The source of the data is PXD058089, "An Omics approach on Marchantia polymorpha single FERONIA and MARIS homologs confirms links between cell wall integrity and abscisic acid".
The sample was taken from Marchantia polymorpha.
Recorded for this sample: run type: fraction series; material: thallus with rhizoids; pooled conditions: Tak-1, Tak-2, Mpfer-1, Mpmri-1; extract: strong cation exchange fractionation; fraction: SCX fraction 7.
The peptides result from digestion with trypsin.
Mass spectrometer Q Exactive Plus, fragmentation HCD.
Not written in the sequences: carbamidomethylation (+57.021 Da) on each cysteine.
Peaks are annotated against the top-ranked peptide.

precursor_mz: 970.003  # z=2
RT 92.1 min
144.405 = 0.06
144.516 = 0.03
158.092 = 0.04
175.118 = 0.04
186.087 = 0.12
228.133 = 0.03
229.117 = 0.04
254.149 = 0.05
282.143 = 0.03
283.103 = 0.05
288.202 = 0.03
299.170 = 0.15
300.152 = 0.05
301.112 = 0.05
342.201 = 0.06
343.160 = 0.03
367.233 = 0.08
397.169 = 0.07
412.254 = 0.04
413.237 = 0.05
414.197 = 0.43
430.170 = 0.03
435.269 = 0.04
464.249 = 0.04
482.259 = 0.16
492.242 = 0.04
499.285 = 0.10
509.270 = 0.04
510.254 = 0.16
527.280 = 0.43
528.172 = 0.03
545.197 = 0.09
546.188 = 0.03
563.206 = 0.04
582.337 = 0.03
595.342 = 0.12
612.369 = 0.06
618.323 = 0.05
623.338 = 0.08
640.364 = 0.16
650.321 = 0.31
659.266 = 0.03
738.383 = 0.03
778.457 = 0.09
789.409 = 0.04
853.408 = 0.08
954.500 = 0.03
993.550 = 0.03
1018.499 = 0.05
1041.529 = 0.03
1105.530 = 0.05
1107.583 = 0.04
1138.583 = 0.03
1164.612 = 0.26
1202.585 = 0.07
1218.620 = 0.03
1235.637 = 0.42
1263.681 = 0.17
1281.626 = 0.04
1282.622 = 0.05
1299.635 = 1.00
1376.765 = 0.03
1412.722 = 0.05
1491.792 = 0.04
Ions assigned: 158.092 a2, 186.087 b2, 229.117 internal-LD, 282.143 b3-NH3, 299.170 b3, 300.152 internal-ALD, 342.201 internal-LDL, 343.160 internal-LDN, 397.169 b4-NH3, 413.237 internal-ALDL, 414.197 b4, 499.285 a5, 509.270 b5-H2O, 510.254 b5-NH3, 527.280 b5, 612.369 a6, 618.323 y11-CH4SO^2, 623.338 b6-NH3, 640.364 b6, 650.321 y11^2, 954.500 y8-CH4SO, 1018.499 y8, 1041.529 y9-CH4SO, 1105.530 y9, 1138.583 y10-CH4SO, 1202.585 y10, 1235.637 y11-CH4SO, 1281.626 y11-H2O, 1282.622 y11-H2O iso1, 1299.635 y11, 1412.722 y12
Top hit: NALDLLPPSPM[Oxidation]VLDNWK, confident
Modifications: oxidation on M11
Formula: C88H139N21O26S
Calculated monoisotopic mass: 1937.9921 Da
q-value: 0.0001
Neutral mass: 1937.991 Da